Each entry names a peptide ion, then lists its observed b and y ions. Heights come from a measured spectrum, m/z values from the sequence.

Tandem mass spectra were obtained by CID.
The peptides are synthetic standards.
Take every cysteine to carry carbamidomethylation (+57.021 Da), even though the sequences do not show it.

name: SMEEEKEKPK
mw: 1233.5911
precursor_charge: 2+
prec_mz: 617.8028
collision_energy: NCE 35
Mz: [991.440, 863.345, 508.767, 244.166, 887.483, 372.261, 1016.526, 758.441, 629.398, 501.303, 574.287, 606.208, 734.303, 219.080, 477.165, 544.750, 348.122, 444.245, 1088.493, 496.224, 379.724, 432.176]
intensity: [1.00, 0.86, 0.59, 0.57, 0.45, 0.41, 0.40, 0.38, 0.35, 0.32, 0.28, 0.19, 0.17, 0.16, 0.14, 0.14, 0.11, 0.07, 0.06, 0.02, 0.01, 0.01]
assignment: ["b(8)", "b(7)", "y(8)++", "y(2)", "y(7)", "y(3)", "y(8)", "y(6)", "y(5)", "y(4)", "y(9)++", "b(5)", "b(6)", "b(2)", "b(4)", "b(9)++", "b(3)", "y(7)++", "b(9)", "b(8)++", "y(6)++", "b(7)++"]

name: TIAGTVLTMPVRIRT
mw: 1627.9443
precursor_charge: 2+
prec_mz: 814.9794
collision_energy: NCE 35
Mz: [764.456, 755.450, 707.914, 741.473, 593.360, 620.858, 672.395, 973.561, 1240.708, 543.314, 543.826, 656.398, 677.400, 757.445, 872.513, 1086.645, 389.251, 644.420, 1353.792]
intensity: [1.00, 0.34, 0.07, 0.07, 0.04, 0.03, 0.03, 0.03, 0.03, 0.02, 0.02, 0.02, 0.02, 0.02, 0.02, 0.02, 0.01, 0.01, 0.01]
assignment: ["y(14)++", "b(14)++", "y(13)++", "y(6)", "y(10)++", "b(12)++", "y(12)++", "y(8)", "b(12)", "b(6)", "y(9)++", "b(7)", "b(13)++", "b(8)", "y(7)", "y(9)", "y(3)", "y(5)", "b(13)"]

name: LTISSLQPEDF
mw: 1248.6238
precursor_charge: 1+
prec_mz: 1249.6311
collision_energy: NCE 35
Mz: [743.430, 507.209, 635.267, 1084.552, 615.371, 922.415, 969.525, 1035.499, 748.351, 835.383, 502.287, 415.255, 840.483]
intensity: [1.00, 0.46, 0.33, 0.31, 0.17, 0.15, 0.08, 0.08, 0.06, 0.06, 0.05, 0.02, 0.02]
assignment: ["b(7)", "y(4)", "y(5)", "b(10)", "b(6)", "y(8)", "b(9)", "y(9)", "y(6)", "y(7)", "b(5)", "b(4)", "b(8)"]

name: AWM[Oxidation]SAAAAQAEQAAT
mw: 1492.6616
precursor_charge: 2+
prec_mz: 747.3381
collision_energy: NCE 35
Mz: [776.340, 705.302, 904.398, 634.265, 718.337, 860.411, 789.374, 590.278, 931.448, 563.228, 975.435, 1104.478, 1232.536, 519.241, 1089.517, 1303.574, 390.198, 405.159, 1002.485, 492.191]
intensity: [1.00, 0.96, 0.86, 0.84, 0.76, 0.59, 0.57, 0.53, 0.49, 0.43, 0.35, 0.35, 0.18, 0.14, 0.10, 0.10, 0.08, 0.08, 0.06, 0.04]
assignment: ["b(8)", "b(7)", "b(9)", "b(6)", "y(7)", "y(9)", "y(8)", "y(6)", "y(10)", "b(5)", "b(10)", "b(11)", "b(12)", "y(5)", "y(12)", "b(13)", "y(4)", "b(3)", "y(11)", "b(4)"]

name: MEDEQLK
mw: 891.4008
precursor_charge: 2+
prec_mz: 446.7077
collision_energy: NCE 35
Mz: [632.325, 761.368, 261.090, 633.218, 517.298, 376.117, 388.255, 746.303, 147.113, 260.197, 505.160]
intensity: [1.00, 0.46, 0.33, 0.29, 0.07, 0.04, 0.04, 0.04, 0.03, 0.03, 0.02]
assignment: ["y(5)", "y(6)", "b(2)", "b(5)", "y(4)", "b(3)", "y(3)", "b(6)", "y(1)", "y(2)", "b(4)"]

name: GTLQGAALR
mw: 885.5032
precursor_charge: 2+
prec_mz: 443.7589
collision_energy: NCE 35
Mz: [487.299, 364.724, 615.357, 400.219, 359.240, 288.203, 430.277, 528.278, 712.399, 175.119, 308.182, 599.315, 728.441, 272.160, 457.241, 415.248, 159.076]
intensity: [1.00, 0.71, 0.52, 0.34, 0.29, 0.16, 0.15, 0.12, 0.12, 0.10, 0.09, 0.09, 0.09, 0.07, 0.04, 0.03, 0.02]
assignment: ["y(5)", "y(7)++", "y(6)", "b(4)", "y(3)", "y(2)", "y(4)", "b(6)", "b(8)", "y(1)", "y(6)++", "b(7)", "y(7)", "b(3)", "b(5)", "y(8)++", "b(2)"]

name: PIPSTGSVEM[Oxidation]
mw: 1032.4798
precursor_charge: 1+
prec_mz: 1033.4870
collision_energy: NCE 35
Mz: [823.350, 868.441, 739.398, 639.265, 640.330, 553.298, 726.297]
intensity: [1.00, 0.16, 0.08, 0.05, 0.05, 0.02, 0.01]
assignment: ["y(8)", "b(9)", "b(8)", "y(6)", "b(7)", "b(6)", "y(7)"]

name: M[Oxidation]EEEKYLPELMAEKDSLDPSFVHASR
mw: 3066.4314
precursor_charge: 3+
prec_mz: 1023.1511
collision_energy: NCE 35
Mz: [900.469, 1084.492, 1203.094, 1065.020, 939.413, 1215.612, 1330.639, 1121.562, 1331.663, 895.431, 926.921, 970.437, 1015.496, 1267.141, 826.329, 951.973, 1128.580, 470.247, 803.416, 829.910, 1278.592, 1299.603, 1403.651, 569.315, 729.870, 1165.508, 1368.133, 1409.633, 1609.712, 406.128, 535.170, 583.258, 639.800, 663.265, 705.320, 716.384, 794.392, 1250.069, 1458.734, 333.188, 665.823, 805.360, 869.407, 1460.705, 1480.670]
intensity: [1.00, 0.66, 0.15, 0.13, 0.12, 0.11, 0.11, 0.10, 0.09, 0.07, 0.07, 0.07, 0.06, 0.06, 0.05, 0.05, 0.05, 0.04, 0.04, 0.04, 0.04, 0.04, 0.04, 0.03, 0.03, 0.03, 0.03, 0.03, 0.03, 0.02, 0.02, 0.02, 0.02, 0.02, 0.02, 0.02, 0.02, 0.02, 0.02, 0.01, 0.01, 0.01, 0.01, 0.01, 0.01]
assignment: ["y(8)", "b(18)++", "y(21)++", "y(19)++", "b(7)", "y(11)", "y(12)", "y(20)++", "y(23)++", "y(16)++", "b(15)++", "b(16)++", "y(9)", "y(22)++", "b(6)", "y(17)++", "y(10)", "y(4)", "y(7)", "y(15)++", "b(10)", "b(22)++", "b(24)++", "y(5)", "y(13)++", "b(9)", "b(23)++", "b(11)", "b(13)", "b(3)", "b(4)", "b(9)++", "b(10)++", "b(5)", "b(11)++", "y(6)", "y(14)++", "b(21)++", "y(13)", "y(3)", "y(12)++", "b(13)++", "b(14)++", "y(25)++", "b(12)"]

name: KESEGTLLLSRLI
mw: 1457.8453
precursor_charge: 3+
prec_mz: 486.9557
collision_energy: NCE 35
Mz: [664.383, 601.403, 429.732, 607.841, 745.373, 665.882, 401.287, 301.205, 357.747, 858.457, 529.790, 714.487, 373.190, 245.186, 632.289, 414.289]
intensity: [1.00, 0.37, 0.34, 0.27, 0.19, 0.16, 0.11, 0.10, 0.09, 0.09, 0.08, 0.07, 0.06, 0.05, 0.04, 0.02]
assignment: ["b(12)++", "y(5)", "b(8)++", "b(11)++", "b(7)", "y(12)++", "y(3)", "y(5)++", "y(6)++", "b(8)", "b(10)++", "y(6)", "b(7)++", "y(2)", "b(6)", "y(7)++"]

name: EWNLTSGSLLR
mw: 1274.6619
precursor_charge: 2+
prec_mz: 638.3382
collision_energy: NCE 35
Mz: [733.420, 632.373, 545.341, 960.547, 543.256, 846.504, 288.203, 488.319, 401.287, 430.172, 316.129, 731.336, 480.777, 573.817, 1101.557, 788.357, 875.389, 988.473, 423.756, 644.304]
intensity: [1.00, 0.53, 0.37, 0.21, 0.15, 0.14, 0.11, 0.10, 0.09, 0.07, 0.06, 0.05, 0.04, 0.03, 0.03, 0.02, 0.02, 0.02, 0.01, 0.01]
assignment: ["y(7)", "y(6)", "y(5)", "y(9)", "b(4)", "y(8)", "y(2)", "y(4)", "y(3)", "b(3)", "b(2)", "b(6)", "y(9)++", "y(10)++", "b(10)", "b(7)", "b(8)", "b(9)", "y(8)++", "b(5)"]

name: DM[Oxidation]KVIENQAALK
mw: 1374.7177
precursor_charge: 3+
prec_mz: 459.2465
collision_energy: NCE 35
Mz: [402.271, 557.335, 644.373, 331.234, 530.330, 603.317, 487.734, 773.415, 490.233, 260.197, 366.683, 423.705, 263.070, 322.690, 630.853, 443.753, 732.360, 558.771, 302.162, 387.211, 147.113, 245.620, 391.165, 523.253, 493.287, 615.313, 265.668, 201.639, 846.403, 886.499, 1116.535, 130.602]
intensity: [1.00, 0.57, 0.55, 0.33, 0.31, 0.27, 0.25, 0.25, 0.24, 0.23, 0.21, 0.16, 0.15, 0.15, 0.14, 0.13, 0.13, 0.12, 0.11, 0.11, 0.10, 0.09, 0.09, 0.09, 0.08, 0.08, 0.05, 0.03, 0.03, 0.02, 0.02, 0.01]
assignment: ["y(4)", "y(10)++", "y(6)", "y(3)", "y(5)", "b(5)", "b(8)++", "y(7)", "b(4)", "y(2)", "b(6)++", "b(7)++", "b(2)", "y(6)++", "y(11)++", "y(8)++", "b(6)", "b(10)++", "b(5)++", "y(7)++", "y(1)", "b(4)++", "b(3)", "b(9)++", "y(9)++", "b(11)++", "y(5)++", "y(4)++", "b(7)", "y(8)", "b(10)", "y(2)++"]

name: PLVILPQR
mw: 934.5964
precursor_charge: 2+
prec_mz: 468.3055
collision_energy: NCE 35
Mz: [725.467, 626.398, 211.144, 400.230, 310.213, 513.314, 536.381, 423.297, 363.237, 838.551, 175.119, 419.779, 761.492, 303.178]
intensity: [1.00, 0.67, 0.50, 0.45, 0.38, 0.36, 0.25, 0.23, 0.08, 0.05, 0.02, 0.02, 0.02, 0.01]
assignment: ["y(6)", "y(5)", "b(2)", "y(3)", "b(3)", "y(4)", "b(5)", "b(4)", "y(6)++", "y(7)", "y(1)", "y(7)++", "b(7)", "y(2)"]

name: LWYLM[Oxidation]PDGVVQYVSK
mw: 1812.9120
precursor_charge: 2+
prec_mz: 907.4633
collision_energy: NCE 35
Mz: [1091.573, 723.404, 1238.609, 757.882, 1351.693, 463.234, 879.493, 1514.756, 576.318, 619.808, 624.335, 1580.782, 300.171, 496.277, 1190.591, 1318.650, 850.921, 994.520, 1481.713]
intensity: [1.00, 0.31, 0.19, 0.13, 0.09, 0.07, 0.06, 0.05, 0.04, 0.04, 0.04, 0.04, 0.03, 0.03, 0.03, 0.03, 0.02, 0.02, 0.02]
assignment: ["y(10)", "y(6)", "y(11)", "y(13)++", "y(12)", "b(3)", "y(8)", "y(13)", "b(4)", "y(11)++", "y(5)", "b(13)", "b(2)", "y(4)", "b(10)", "b(11)", "y(14)++", "y(9)", "b(12)"]

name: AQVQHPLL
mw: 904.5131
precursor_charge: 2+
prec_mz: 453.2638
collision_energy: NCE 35
Mz: [706.425, 200.103, 387.716, 607.356, 342.239, 479.298, 299.171, 564.289, 427.230, 774.426, 417.745, 353.716, 132.102, 245.186, 661.342]
intensity: [1.00, 0.59, 0.39, 0.35, 0.23, 0.23, 0.21, 0.19, 0.11, 0.10, 0.06, 0.02, 0.01, 0.01, 0.01]
assignment: ["y(6)", "b(2)", "b(7)++", "y(5)", "y(3)", "y(4)", "b(3)", "b(5)", "b(4)", "b(7)", "y(7)++", "y(6)++", "y(1)", "y(2)", "b(6)"]